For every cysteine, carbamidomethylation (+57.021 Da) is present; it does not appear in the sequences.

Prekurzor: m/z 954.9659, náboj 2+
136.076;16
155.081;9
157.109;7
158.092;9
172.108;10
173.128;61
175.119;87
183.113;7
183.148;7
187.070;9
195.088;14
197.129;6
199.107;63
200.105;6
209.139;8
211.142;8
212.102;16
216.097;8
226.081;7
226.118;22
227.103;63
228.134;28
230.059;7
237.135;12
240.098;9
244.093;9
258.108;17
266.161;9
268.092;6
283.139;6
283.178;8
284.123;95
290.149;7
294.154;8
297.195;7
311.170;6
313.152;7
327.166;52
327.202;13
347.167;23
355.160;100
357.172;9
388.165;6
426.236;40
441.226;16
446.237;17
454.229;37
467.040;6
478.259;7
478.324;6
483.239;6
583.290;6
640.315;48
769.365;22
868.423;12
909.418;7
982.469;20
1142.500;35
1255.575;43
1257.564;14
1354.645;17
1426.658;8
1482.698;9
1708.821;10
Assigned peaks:
ion	m/z
y1+ +R	175.12
y2+ +D	290.15
y3+ +G	347.17
y4+ +V	446.24
y5+ +H	583.29
y6+ +G	640.32
y7+ +E	769.37
y8+ +V	868.42
y9+ +N	982.47
y10+ +C	1142.50
y11+ +I	1255.58
y12+ +V	1354.65
y14+ +GA	1482.70
y16+ +PE	1708.82
y1-H2O+	157.11
y1-NH3+	158.09
b2-H2O+	183.11
a2+	173.13
int. GAV	228.13
int. EGA-H2O	240.10
int. EGA	258.11
int. PEG	284.12
int. GHV	294.15
int. PEGA	355.16
int. ICN	388.17
int. PEGAV	454.23
First choice: SIPEGAVICNVEGHVGDR
Probability correct: 99%
Other candidates: none
Mods: only the fixed ones
Calculated mass: 1907.9160 Da
Precursor error: +0.7 ppm
Intensity explained: 58%

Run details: Proteolytic enzyme: trypsin. The peptide ions were fragmented by HCD.